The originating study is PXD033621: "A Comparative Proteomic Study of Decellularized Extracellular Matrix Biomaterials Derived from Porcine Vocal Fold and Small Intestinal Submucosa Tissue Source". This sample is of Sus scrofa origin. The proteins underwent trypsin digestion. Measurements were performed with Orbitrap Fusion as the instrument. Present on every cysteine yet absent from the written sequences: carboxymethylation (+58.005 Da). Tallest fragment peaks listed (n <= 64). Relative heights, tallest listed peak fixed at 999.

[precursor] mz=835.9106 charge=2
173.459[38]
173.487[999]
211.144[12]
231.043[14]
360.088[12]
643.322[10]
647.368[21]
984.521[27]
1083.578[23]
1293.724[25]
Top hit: CSEPLVDLIYFWK 90%
Modifications: only the fixed ones
Molecular formula: C80H115N15O22S
Monoisotopic mass: 1669.8062 Da
Share of listed intensity explained: 11%
Bonds covered: 4 of 12
Protein's organism: Sus scrofa
Fragment annotation:
173.459[38] ?
173.487[999] ?
211.144[12] ?
231.043[14] b2-H2O
360.088[12] b3-H2O
643.322[10] y4
647.368[21] y10²⁺
984.521[27] y7
1083.578[23] y8
1293.724[25] y10